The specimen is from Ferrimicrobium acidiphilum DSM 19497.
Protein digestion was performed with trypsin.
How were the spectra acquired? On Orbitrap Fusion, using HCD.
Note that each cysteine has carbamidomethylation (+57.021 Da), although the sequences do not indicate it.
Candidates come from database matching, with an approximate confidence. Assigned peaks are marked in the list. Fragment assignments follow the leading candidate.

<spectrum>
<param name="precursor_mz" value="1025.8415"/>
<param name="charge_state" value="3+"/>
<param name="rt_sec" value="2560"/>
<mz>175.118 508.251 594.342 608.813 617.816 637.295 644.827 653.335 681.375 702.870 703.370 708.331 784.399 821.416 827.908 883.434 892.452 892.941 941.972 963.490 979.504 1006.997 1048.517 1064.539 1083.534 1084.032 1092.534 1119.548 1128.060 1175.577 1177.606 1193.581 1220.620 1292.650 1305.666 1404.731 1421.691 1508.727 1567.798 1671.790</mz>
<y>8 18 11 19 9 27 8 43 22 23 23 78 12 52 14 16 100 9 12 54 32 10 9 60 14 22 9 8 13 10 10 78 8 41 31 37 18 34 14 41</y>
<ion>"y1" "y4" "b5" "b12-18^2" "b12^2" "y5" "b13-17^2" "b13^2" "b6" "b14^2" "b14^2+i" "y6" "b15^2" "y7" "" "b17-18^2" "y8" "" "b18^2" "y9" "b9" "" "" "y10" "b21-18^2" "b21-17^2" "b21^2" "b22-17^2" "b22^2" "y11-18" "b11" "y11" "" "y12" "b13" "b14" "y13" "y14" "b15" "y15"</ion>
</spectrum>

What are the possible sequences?
MLIHVSPSNPTGAVYSEVETAAIAEFADR (secure, 99%)